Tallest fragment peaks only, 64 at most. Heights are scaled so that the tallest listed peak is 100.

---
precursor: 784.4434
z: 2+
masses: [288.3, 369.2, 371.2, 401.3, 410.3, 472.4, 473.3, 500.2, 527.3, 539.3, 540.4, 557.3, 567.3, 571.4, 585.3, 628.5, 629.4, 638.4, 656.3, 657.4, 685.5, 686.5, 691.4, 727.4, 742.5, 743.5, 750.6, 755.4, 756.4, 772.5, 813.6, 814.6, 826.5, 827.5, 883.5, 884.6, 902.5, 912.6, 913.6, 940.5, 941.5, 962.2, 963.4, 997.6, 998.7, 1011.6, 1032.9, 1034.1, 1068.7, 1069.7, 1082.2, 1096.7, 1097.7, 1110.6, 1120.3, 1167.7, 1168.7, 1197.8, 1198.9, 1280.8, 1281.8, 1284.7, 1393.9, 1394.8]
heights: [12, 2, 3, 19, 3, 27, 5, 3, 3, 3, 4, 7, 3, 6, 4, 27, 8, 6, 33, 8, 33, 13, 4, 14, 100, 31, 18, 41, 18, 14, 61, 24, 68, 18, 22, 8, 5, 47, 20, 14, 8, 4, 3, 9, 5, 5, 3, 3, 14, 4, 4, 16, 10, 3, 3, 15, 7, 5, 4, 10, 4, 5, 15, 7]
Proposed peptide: no peptide assigned

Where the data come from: Taxon: Saccharomyces cerevisiae. Proteins were subjected to digestion with trypsin. The experiment used Orbitrap Fusion as its mass spectrometer. Fragment m/z values are accurate only to about 0.5.